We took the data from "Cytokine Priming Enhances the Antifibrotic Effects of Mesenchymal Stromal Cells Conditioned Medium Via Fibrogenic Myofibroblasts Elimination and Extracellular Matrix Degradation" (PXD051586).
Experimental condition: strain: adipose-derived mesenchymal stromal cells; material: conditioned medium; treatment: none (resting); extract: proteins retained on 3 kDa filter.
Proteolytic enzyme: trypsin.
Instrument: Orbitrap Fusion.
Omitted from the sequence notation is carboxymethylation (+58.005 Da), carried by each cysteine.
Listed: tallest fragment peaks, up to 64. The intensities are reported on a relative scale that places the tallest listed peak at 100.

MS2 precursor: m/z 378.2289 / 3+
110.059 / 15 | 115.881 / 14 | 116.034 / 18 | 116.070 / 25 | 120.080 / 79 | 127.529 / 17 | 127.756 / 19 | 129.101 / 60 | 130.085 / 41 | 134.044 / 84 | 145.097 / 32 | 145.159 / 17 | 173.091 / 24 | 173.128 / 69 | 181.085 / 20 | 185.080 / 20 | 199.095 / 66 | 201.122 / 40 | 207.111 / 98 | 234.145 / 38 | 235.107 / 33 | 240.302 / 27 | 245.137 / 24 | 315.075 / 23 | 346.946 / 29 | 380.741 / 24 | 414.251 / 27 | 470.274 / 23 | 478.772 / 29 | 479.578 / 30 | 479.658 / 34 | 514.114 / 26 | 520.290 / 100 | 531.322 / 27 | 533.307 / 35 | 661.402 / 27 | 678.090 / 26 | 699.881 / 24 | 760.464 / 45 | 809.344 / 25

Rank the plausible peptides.
ATSIVKWISK
Match confidence: secure

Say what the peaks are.
129.10 y1-H2O | 130.09 y1-NH3 | 145.10 a2 | 173.09 b2 | 234.15 y2 | 380.74 y6++ | 414.25 internal VKW | 531.32 y9++ | 533.31 y4 | 661.40 y5 | 760.46 y6

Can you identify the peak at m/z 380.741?
The ion y6++ gives the peak at m/z 380.741; it corresponds to the last 6 residues (VKWISK), charge 2+.

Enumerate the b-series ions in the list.
b2.